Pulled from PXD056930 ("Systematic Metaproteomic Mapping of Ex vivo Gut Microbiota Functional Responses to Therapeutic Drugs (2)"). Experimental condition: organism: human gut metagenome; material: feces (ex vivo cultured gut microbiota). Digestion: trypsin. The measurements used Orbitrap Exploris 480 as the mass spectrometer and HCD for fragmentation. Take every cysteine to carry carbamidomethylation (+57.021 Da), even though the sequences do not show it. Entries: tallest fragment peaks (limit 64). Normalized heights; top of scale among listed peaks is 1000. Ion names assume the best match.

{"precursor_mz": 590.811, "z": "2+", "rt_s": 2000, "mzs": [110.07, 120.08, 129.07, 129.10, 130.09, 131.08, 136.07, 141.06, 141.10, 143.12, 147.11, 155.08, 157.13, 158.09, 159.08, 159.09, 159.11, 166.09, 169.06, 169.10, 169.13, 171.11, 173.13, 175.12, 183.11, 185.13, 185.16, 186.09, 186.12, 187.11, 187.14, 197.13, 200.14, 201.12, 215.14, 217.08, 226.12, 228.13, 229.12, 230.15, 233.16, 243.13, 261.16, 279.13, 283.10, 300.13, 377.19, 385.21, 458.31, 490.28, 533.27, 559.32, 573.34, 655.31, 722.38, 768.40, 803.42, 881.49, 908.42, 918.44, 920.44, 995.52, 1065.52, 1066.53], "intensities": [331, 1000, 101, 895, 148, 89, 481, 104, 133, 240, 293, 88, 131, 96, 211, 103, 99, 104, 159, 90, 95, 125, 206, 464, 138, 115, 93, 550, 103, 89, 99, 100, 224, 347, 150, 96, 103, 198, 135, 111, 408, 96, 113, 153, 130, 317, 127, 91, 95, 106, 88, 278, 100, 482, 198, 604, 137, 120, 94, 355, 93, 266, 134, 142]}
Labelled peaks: 768.40 y(6), 186.09 b(2), 655.31 y(5), 136.07 Imm-Y, 300.13 b(3), 995.52 y(8), 169.06 b(2)-NH3, 279.13 y(2), 283.10 b(3)-NH3, 377.19 internal GYR, 881.49 y(7), 490.28 internal LGYR, 158.09 a(2)
Potential peptides:
1. GQNILGYRPY [99%]
Chemical formula: C54H81N15O15
Calculated mass: 1179.6037 Da
Share of listed intensity explained: 27%
Cleavage: one end was not made by the enzyme